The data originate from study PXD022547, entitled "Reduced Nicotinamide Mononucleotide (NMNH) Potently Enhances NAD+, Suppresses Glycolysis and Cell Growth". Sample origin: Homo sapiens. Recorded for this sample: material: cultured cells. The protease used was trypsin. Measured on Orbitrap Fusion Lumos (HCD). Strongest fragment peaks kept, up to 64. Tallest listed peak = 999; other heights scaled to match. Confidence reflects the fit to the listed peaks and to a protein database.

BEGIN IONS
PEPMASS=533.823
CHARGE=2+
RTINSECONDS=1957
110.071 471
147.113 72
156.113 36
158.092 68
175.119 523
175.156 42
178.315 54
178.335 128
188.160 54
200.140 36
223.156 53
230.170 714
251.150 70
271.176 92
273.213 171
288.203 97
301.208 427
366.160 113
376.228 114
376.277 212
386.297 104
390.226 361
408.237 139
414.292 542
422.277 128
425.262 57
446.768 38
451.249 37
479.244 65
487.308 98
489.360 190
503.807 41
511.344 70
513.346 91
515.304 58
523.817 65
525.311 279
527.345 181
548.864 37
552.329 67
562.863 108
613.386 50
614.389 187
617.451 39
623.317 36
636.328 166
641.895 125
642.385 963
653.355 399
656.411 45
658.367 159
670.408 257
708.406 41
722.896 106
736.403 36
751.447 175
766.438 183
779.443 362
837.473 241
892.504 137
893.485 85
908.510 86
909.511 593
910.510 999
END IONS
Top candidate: (tmt)-ALPMHIR - 99%
Molecular formula: C45[13C]4H84N13[15N]O10S
Theoretical neutral mass: 1065.6320 Da
Cleavages seen: 6 of 6
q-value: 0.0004
Source protein: Beta-lactoglobulin (LGB, P02754)
Precursor neutral mass: 1065.631 Da
Peak annotations:
642.385,b4+
230.170,cleaved tag
414.292,b2+
175.119,y1+
110.071,immonium H
301.208,b1+
653.355,y5+
779.443,b5+
390.226,b5++
525.311,parent-NH3++
614.389,a4+
766.438,y6+
751.447,a5+
273.213,a1+
636.328,y5-NH3+
408.237,y3-NH3+
366.160,internal PMH
386.297,a2+
288.203,y2+
271.176,y2-NH3+
511.344,b3+
251.150,internal HI
158.092,y1-NH3+
479.244,internal LPMH
425.262,y3+
223.156,internal HI-CO
446.768,b6++